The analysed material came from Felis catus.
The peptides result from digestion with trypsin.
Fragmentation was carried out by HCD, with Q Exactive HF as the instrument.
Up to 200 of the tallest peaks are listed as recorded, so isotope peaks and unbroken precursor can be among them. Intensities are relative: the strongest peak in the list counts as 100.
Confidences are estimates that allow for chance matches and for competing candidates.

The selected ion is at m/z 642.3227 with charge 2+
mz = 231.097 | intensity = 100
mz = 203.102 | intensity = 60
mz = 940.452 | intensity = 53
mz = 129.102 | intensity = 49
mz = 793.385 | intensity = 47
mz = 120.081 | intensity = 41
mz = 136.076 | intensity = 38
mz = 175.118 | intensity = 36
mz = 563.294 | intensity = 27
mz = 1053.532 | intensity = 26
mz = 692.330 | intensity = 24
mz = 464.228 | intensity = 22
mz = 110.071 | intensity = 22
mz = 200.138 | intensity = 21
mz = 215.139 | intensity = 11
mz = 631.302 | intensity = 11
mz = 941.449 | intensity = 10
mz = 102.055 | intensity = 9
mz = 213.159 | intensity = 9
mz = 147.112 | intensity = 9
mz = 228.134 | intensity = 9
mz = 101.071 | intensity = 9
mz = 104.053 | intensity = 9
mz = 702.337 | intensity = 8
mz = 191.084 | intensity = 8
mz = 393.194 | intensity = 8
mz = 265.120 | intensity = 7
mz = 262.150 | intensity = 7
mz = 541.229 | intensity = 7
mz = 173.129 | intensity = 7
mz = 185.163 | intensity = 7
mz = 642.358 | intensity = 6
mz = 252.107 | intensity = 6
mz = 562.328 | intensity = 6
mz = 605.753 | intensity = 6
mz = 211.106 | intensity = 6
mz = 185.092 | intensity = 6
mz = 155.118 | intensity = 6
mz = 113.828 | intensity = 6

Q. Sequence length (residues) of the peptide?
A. A total of 11 residues.

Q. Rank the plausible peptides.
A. TEIFTEVASMR
Est. probability: 99%

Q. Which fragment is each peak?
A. y1 at 175.118, y3 at 393.194, y4 at 464.228, y5 at 563.294, y6 at 692.330, y7 at 793.385, y8 at 940.452, y9 at 1053.532, b2 at 231.097, a2 at 203.102, imm(E) at 102.055, imm(M) at 104.053, imm(F) at 120.081, y8 iso1 at 941.449

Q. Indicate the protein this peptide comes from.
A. Ankyrin 2 (ANK2, A0ABI7Y0V4), residues 2522 to 2532.

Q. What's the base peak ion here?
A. m/z 231.097 is due to b2, that is, the first 2 residues (TE), charge 1+.

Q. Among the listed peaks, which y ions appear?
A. y1, y3, y4, y5, y6, y7, y8 and y9.